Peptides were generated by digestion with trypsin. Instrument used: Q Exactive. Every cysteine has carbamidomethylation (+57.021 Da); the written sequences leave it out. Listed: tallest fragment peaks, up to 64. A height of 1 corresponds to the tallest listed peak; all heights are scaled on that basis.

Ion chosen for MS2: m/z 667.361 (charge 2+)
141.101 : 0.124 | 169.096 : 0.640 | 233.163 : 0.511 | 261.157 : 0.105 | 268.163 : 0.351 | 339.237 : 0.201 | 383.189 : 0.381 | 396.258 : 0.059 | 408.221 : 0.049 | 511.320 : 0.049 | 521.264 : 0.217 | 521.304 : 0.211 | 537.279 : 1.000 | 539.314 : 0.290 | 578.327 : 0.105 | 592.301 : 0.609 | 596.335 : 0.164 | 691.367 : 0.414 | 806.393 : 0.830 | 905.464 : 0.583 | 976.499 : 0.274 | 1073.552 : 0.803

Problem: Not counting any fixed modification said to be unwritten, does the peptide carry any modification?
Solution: No.

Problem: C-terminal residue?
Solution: Arginine, i.e. R.

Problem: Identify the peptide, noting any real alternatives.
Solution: IFPAVDVAASSTR, probability 0.99

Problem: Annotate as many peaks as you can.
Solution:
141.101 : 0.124 [int(PA-CO)] | 169.096 : 0.640 [int(PA)] | 233.163 : 0.511 [a(2)+] | 261.157 : 0.105 [b(2)+] | 268.163 : 0.351 [int(PAV)] | 339.237 : 0.201 [?] | 383.189 : 0.381 [int(PAVD)] | 396.258 : 0.059 [?] | 408.221 : 0.049 [?] | 511.320 : 0.049 [?] | 521.264 : 0.217 [y(5)+] | 521.304 : 0.211 [?] | 537.279 : 1.000 [y(11)++] | 539.314 : 0.290 [?] | 578.327 : 0.105 [?] | 592.301 : 0.609 [y(6)+] | 596.335 : 0.164 [?] | 691.367 : 0.414 [y(7)+] | 806.393 : 0.830 [y(8)+] | 905.464 : 0.583 [y(9)+] | 976.499 : 0.274 [y(10)+] | 1073.552 : 0.803 [y(11)+]

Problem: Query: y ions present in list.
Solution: y5, y6, y7, y8, y9, y10 and y11.